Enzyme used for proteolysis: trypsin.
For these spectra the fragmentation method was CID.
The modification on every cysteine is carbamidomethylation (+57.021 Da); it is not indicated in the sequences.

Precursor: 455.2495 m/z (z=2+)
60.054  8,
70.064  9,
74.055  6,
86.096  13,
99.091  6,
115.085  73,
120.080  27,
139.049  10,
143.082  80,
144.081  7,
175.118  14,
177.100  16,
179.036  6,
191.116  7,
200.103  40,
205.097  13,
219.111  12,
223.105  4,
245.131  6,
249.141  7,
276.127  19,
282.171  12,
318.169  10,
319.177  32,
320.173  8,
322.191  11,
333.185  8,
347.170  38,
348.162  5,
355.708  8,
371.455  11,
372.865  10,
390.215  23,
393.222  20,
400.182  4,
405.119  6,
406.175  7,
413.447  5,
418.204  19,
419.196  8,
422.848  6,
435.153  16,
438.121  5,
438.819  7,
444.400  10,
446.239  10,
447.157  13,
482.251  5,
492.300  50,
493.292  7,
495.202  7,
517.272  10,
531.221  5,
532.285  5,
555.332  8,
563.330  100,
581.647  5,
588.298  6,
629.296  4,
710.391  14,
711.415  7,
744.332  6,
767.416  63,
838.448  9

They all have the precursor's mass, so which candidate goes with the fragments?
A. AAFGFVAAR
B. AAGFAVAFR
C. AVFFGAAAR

Choose B, AAGFAVAFR. Matched b and y ion counts: 7 for A, 15 for B and 2 for C.

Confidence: firm
Peak assignments: 563.330 -> y5; 143.082 -> b2; 115.085 -> a2; 767.416 -> y7; 492.300 -> y4; 200.103 -> b3; 347.170 -> b4; 319.177 -> a4; 120.080 -> Imm-F; 390.215 -> a5; 393.222 -> y3; 418.204 -> b5; 177.100 -> int. GF-CO; 710.391 -> y6; 175.118 -> y1; 205.097 -> int. GF; 282.171 -> y5 2+; 219.111 -> int. FA; 322.191 -> y2; 517.272 -> b6; 446.239 -> p-H2O 2+; 838.448 -> y8; 355.708 -> y6 2+; 191.116 -> int. FA-CO